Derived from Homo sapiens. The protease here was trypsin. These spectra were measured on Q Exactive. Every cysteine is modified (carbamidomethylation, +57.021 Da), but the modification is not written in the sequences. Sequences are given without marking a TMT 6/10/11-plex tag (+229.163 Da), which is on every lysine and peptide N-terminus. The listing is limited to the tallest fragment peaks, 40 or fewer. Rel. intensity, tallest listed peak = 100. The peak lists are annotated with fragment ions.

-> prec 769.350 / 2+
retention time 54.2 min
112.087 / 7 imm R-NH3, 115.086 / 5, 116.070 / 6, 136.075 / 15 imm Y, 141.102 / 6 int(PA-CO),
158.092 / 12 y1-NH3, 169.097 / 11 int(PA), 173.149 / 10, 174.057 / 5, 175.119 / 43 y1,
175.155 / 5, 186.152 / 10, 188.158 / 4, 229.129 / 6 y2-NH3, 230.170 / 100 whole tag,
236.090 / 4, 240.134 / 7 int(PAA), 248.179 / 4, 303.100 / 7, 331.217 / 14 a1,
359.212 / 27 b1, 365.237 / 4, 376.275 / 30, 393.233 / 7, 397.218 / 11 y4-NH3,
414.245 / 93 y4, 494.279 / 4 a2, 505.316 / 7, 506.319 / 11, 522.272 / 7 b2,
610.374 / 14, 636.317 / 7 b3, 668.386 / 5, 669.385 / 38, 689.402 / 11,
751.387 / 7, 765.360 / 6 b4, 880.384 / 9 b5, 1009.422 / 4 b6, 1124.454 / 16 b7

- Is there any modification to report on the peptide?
  No.

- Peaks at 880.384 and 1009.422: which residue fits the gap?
  The gap is 129.038, which matches glutamate (E), residue mass 129.043.

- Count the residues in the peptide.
  A total of 11 residues.

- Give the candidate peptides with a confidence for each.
  #1 EYNEDEDPAAR, firm

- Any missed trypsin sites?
  The peptide contains none.